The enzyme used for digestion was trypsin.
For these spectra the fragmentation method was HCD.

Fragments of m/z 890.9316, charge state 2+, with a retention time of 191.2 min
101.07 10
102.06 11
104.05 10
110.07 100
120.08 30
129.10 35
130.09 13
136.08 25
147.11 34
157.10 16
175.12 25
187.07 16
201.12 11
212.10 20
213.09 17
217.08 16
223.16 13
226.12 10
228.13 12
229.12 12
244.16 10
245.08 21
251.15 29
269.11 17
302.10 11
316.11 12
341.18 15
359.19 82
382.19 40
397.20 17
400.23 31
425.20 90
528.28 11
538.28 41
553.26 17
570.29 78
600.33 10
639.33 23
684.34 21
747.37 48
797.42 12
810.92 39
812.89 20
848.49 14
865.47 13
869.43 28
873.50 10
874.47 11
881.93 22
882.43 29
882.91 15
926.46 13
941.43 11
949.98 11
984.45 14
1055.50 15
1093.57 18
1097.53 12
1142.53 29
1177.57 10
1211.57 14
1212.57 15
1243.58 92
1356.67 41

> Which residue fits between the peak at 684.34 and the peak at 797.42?
The spacing of 113.08 matches leucine or isoleucine (L/I), whose residue mass is 113.08.

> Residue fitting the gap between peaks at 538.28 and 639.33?
With a residue mass of 101.05, threonine (T) matches the gap of 101.05.

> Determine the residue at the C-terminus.
K = lysine.

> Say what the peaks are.
y1 +K 147.11
y3 +PD 359.19
y5 +PN 570.29
y6 +N 684.34
y7 +L 797.42
y8 +E 926.46
y9 +E 1055.50
y10 +S 1142.53
y11 +T 1243.58
y12 +L 1356.67
y13 2+ +H 747.37
y14 2+ +M 812.89
b1 +[Carbamyl]-L 157.10
b3 +MH 425.20
b4 +L 538.28
b5 +T 639.33
b8 +SEE 984.45
b9 +L 1097.53
b10 +N 1211.57
y1-NH3 130.09
y3-H2O 341.18
y5-NH3 553.26
a1 129.10
a3 397.20
p-H2O 2+ 881.93
int(NP) 212.10
int(PD) 213.09
int(SE) 217.08
int(HL-CO) 223.16
int(LN) 228.13
int(HL) 251.15
int(MH) 269.11
int(MHL) 382.19
imm. E 102.06
imm. M 104.05
imm. H 110.07
p-H2O 2+ 13C 882.43
b10 13C 1212.57

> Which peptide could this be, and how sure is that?
[Carbamyl]-LMHLTSEELNPNPDK
Confidence in the match: high
Next best: none close

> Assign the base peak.
m/z: 110.07 | Ion: imm. H | Description: the immonium ion of histidine

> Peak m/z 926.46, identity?
m/z 926.46 is labelled y8, which refers to the last 8 residues (ELNPNPDK), charge 1+.

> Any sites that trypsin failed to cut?
Zero missed sites.